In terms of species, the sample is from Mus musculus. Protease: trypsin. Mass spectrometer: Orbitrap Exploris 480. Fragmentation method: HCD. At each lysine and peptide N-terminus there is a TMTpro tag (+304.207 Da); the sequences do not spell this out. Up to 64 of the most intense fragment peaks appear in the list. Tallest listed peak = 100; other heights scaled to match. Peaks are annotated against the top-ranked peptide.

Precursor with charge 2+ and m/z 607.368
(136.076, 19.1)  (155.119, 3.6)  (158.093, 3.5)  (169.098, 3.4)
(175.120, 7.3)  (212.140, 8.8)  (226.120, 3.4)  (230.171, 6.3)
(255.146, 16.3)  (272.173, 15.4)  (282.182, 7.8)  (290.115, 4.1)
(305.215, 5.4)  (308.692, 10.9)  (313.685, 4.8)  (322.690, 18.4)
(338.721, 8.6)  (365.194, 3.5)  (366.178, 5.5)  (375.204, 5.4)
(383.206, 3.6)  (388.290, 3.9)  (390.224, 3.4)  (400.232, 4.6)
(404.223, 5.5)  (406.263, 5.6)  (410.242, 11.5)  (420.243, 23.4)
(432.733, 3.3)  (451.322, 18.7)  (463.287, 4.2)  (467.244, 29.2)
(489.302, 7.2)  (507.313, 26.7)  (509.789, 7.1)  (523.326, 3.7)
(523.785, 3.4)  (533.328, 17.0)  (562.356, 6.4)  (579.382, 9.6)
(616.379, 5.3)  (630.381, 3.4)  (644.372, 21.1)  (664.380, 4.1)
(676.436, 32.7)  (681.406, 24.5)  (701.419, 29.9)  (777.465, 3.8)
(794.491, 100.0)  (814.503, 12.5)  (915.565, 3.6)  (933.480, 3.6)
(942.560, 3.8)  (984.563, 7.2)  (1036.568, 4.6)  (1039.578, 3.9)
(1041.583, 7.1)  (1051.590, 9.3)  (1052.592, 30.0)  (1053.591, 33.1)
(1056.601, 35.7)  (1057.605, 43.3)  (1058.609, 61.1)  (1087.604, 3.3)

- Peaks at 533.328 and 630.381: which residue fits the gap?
  Gap: 97.053 | Match: proline (P) | Residue mass: 97.053

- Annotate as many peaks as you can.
  175.12 [y1+ +R], 272.17 [y2+ +P], 400.23 [y3+ +Q], 681.41 [y6+ +PAI], 794.49 [y7+ +L], 420.24 [b1+ +D], 533.33 [b2+ +L], 630.38 [b3+ +P], 701.42 [b4+ +A], 814.50 [b5+ +I], 942.56 [b6+ +Q], 158.09 [y1-NH3+], 255.15 [y2-NH3+], 383.21 [y3-NH3+], 664.38 [y6-NH3+], 777.47 [y7-NH3+], 282.18 [int(LPA)], 410.24 [int(PAIQ)], 305.22 [intact tag]

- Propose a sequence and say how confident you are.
    DLPAIQPR (99%)

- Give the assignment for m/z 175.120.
  Peak m/z 175.120 -> y1+: the last residue (R), charge 1+.

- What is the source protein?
  Pyridoxal phosphate homeostasis protein (Plpbp, Q9Z2Y8), residues 34 to 41.

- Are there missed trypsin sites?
  None present.

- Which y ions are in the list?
  y1, y2, y3, y6 and y7.